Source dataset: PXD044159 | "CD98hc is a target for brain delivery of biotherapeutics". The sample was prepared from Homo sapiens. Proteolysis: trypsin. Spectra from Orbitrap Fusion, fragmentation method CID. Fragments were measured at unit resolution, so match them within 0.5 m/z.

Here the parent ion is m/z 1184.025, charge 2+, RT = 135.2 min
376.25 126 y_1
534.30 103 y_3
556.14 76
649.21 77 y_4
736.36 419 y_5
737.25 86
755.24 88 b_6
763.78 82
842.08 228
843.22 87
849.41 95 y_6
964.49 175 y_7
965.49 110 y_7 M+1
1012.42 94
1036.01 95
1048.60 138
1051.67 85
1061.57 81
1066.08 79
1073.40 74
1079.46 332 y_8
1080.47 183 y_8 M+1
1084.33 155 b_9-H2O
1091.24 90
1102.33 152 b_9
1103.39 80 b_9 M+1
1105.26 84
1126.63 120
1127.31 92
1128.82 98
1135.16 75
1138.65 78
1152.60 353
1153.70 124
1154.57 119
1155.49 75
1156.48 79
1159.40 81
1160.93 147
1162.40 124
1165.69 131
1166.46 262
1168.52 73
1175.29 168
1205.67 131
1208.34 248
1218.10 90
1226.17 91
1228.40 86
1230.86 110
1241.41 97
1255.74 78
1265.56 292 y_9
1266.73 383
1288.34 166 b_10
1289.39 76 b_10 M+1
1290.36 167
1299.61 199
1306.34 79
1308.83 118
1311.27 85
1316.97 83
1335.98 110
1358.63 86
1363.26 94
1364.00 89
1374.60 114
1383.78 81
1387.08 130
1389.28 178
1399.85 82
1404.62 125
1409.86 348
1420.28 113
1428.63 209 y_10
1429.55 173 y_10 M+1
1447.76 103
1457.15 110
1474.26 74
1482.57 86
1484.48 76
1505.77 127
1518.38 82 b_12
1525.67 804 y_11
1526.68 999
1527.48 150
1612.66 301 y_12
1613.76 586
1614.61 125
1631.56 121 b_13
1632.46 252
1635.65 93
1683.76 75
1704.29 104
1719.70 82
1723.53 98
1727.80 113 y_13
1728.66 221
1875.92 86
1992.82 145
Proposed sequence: AEYEFDSPYWDDISDSAK(tmt)
Est. probability: 0.99
Mods: a TMT 6/10/11-plex tag on K18; Cleavages seen: 12 of 17; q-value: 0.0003; Order taken from the database: A1-F5, S16-A17